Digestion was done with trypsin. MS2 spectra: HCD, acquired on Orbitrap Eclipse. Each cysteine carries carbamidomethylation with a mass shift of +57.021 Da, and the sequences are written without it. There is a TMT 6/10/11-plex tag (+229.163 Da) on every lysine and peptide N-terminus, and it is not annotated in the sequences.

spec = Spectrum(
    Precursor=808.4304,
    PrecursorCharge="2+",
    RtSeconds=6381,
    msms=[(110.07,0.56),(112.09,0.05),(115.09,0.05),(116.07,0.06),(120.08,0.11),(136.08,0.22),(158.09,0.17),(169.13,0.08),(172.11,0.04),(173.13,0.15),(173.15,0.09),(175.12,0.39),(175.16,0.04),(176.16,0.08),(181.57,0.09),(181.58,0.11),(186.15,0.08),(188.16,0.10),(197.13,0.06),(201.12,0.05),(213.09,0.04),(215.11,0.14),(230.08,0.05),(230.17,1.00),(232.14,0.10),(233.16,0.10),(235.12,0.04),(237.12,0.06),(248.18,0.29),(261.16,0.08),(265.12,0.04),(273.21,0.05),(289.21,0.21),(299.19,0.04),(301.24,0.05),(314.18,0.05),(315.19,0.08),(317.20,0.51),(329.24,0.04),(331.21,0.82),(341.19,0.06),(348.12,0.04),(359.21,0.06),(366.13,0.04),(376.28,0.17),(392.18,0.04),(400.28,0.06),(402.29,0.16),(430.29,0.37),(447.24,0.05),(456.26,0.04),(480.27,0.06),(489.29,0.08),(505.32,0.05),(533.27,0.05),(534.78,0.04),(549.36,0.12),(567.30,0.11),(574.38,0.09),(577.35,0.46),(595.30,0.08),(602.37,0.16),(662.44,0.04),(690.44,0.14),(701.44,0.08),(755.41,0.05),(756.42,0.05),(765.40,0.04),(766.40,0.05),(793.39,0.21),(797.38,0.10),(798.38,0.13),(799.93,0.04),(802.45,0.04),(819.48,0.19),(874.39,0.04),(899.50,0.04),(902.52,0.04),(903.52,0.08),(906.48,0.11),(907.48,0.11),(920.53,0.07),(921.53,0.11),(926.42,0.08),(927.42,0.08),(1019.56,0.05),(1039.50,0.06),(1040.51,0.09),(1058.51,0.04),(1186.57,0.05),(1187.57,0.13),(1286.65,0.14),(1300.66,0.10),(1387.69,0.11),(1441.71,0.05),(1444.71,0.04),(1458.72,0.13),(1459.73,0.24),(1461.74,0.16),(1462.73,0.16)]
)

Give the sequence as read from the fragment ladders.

For precursor m/z 808.4304 and charge 2+: neutral mass 1614.846 Da.

In the y series, reading runs from the C-terminus and begins at water plus a proton (19.018):
y1 175.12: +156.10 = R
y2 232.14: +57.02 = G
y3 331.21: +99.07 = V
y5 533.27: +202.06 = a gap that fits A + M, or D + S (order open)
y7 797.38: +264.11 = a gap that fits T + Y (order open)
y8 926.42: +129.04 = E
y9 1039.50: +113.08 = L/I
y10 1186.57: +147.07 = F
Last y -> MH+ (whole peptide): 429.28 = a gap that fits L/I + S, or T + V, after taking off the terminal +229.16 (order open)

b series | from N-terminus | start H+ (1.007):
b1 317.20: +316.19 = S with the terminal +229.16
b2 430.29: +113.09 = L/I
b3 577.35: +147.06 = F
b4 690.44: +113.09 = L/I
b5 819.48: +129.04 = E
b6 920.53: +101.05 = T

Across the two ladders, b 920.53 to the complement of y 533.27: 163.06 = Y

These singly charged ions give only part of the sequence: SLFLETY[gap 202.06]VGR. Each L may be isoleucine.

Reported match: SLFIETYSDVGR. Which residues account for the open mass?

202.06: SD, 202.059 by calculation
The whole peptide comes to 1614.846 Da, against 1614.846 measured.

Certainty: very high
Annotated peaks: 112.09 -> imm. R-NH3; 120.08 -> imm. F; 136.08 -> imm. Y; 158.09 -> y_1-NH3+; 175.12 -> y_1+; 215.11 -> y_2-NH3+; 230.17 -> tag ion; 232.14 -> y_2+; 289.21 -> a_1+; 314.18 -> y_3-NH3+; 317.20 -> b_1+; 331.21 -> y_3+; 348.12 -> internal YSD-H2O; 366.13 -> internal YSD; 402.29 -> a_2+; 430.29 -> b_2+; 533.27 -> y_5+; 549.36 -> a_3+; 577.35 -> b_3+; 662.44 -> a_4+; 690.44 -> b_4+; 797.38 -> y_7+; 819.48 -> b_5+; 902.52 -> b_6-H2O+; 920.53 -> b_6+; 926.42 -> y_8+; 927.42 -> y_8+ isotope; 1039.50 -> y_9+; 1186.57 -> y_10+